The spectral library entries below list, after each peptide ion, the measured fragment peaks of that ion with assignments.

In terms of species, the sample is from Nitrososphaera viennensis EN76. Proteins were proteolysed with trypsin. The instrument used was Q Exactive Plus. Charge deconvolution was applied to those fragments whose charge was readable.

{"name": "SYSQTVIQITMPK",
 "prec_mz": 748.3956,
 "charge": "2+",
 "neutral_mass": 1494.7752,
 "mass_to_charge": [223.108, 244.165, 830.479, 1030.594, 251.102, 929.546, 1245.685, 216.098, 717.397, 476.253, 375.206, 136.076, 299.135, 589.337, 242.150, 317.145, 147.113, 226.155, 105.066, 338.133, 549.230, 1158.649, 648.297, 398.203, 129.102, 320.124, 630.290, 1227.658, 337.149, 325.187, 178.086, 700.364, 199.071, 531.218, 300.118, 456.226, 438.270, 555.348, 569.311, 181.060, 537.338, 567.240, 448.183, 282.108, 1141.615, 212.103, 230.114, 130.086, 416.214, 442.266, 341.219, 198.087, 1227.681, 355.160, 173.128, 343.197, 638.386, 474.239, 456.281, 532.207, 668.378, 656.392, 201.123, 761.379],
 "RelativeIntensity": [999, 546, 394, 355, 343, 216, 192, 189, 178, 167, 149, 135, 98, 85, 79, 78, 74, 73, 64, 64, 62, 56, 55, 53, 52, 49, 42, 41, 40, 39, 38, 37, 35, 34, 33, 32, 30, 29, 28, 28, 26, 25, 25, 24, 24, 24, 23, 22, 22, 22, 22, 21, 20, 19, 19, 18, 18, 16, 16, 14, 13, 13, 12, 12],
 "ann": ["a2", "y2", "y7", "y9", "b2", "y8", "y11", "internal SQ", "y6", "y4", "y3", "immonium Y", "internal SQT-H2O", "y5", "internal IQ", "internal SQT", "y1", "y2-H2O", "", "b3", "b5-H2O", "y10", "b6-H2O", "", "y1-H2O", "b3-H2O", "", "", "", "internal QIT-H2O", "", "y6-NH3", "", "", "", "", "", "", "", "", "", "b5", "b4-H2O", "", "", "internal QT-H2O", "internal QT", "y1-NH3", "internal SQTV", "internal QTVI", "internal VIQ", "internal SQ-H2O", "y11-H2O", "", "internal TV-CO", "internal QIT", "", "internal QITM", "internal IQIT", "", "", "", "internal TV", "b7-H2O"]}
Confidence in the match: confident

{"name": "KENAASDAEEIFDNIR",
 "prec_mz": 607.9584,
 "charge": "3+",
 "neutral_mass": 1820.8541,
 "mass_to_charge": [664.342, 517.274, 1045.452, 777.428, 716.317, 402.245, 129.102, 175.119, 906.470, 916.405, 215.139, 315.130, 787.351, 514.260, 959.533, 960.553, 136.076, 372.226, 239.095, 473.286, 907.454, 443.225, 263.103, 187.072, 241.081, 201.087, 1491.138, 186.088, 271.173, 736.422, 199.181, 274.104, 223.395, 243.136, 288.204, 225.044, 285.156, 199.302, 574.302, 326.644, 402.663, 158.093, 235.107, 440.093, 201.124, 664.451],
 "RelativeIntensity": [999, 361, 329, 265, 193, 175, 160, 125, 116, 104, 94, 88, 87, 57, 55, 50, 38, 37, 36, 36, 35, 33, 26, 26, 23, 22, 22, 22, 21, 21, 21, 20, 20, 20, 19, 19, 19, 19, 18, 18, 18, 17, 17, 17, 17, 14],
 "ann": ["y5", "y4", "b10", "y6", "b7", "y3", "", "y1", "y7", "b9", "internal EI-CO", "internal ENA", "b8", "b5", "", "", "", "", "", "", "", "b4", "internal FD", "internal DA", "", "internal AE", "", "internal NA", "y2-NH3", "", "", "internal ASD", "", "internal EI", "y2", "", "", "", "", "", "", "y1-NH3", "internal FD-CO", "", "", ""]}
Confidence in the match: confident